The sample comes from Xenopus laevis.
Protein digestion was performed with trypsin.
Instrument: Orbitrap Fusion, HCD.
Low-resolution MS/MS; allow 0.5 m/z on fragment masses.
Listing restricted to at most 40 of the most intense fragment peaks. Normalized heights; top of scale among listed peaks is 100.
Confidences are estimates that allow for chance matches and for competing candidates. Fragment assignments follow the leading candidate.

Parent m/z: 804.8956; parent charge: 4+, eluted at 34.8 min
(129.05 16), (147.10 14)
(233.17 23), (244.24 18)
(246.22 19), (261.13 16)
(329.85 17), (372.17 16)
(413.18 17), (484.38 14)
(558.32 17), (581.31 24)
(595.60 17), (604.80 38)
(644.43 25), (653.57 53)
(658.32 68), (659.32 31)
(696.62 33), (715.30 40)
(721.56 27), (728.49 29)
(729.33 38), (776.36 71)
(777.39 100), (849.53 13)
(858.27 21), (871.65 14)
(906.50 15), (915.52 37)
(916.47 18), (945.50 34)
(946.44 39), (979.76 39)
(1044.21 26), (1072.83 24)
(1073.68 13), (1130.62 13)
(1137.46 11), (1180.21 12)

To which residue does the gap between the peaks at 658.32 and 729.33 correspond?
The peaks are 71.01 apart, matching alanine (A) with residue mass 71.04.

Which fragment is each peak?
| m/z | ion |
|---|---|
| 147.10 | y1 +K |
| 246.22 | y2 +V |
| 658.32 | y6 |
| 329.85 | y6^2 |
| 729.33 | y7 +A |
| 858.27 | y8 +E |
| 945.50 | y9 +S |
| 1130.62 | y11 +GQ |
| 261.13 | b2 +FL |
| 849.53 | b7 |
| 728.49 | b12^2 |
| 915.52 | b16^2 |
| 979.76 | b17^2 +Q |
| 653.57 | b17^3 |
| 1044.21 | b18^2 +E |
| 696.62 | b18^3 |
| 1072.83 | b19^2 +G |
| 715.30 | b19^3 |
| 1180.21 | b21^2 +QS |
| 129.05 | y1-18 |
| 372.17 | b3-18 |
| 906.50 | b16-18^2 |
| 233.17 | a2 |
| 659.32 | y6+i |

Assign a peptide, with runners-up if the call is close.
1. FLEKDESIRVTHESSAQEGQSEAPSIDVK (prob. 99%)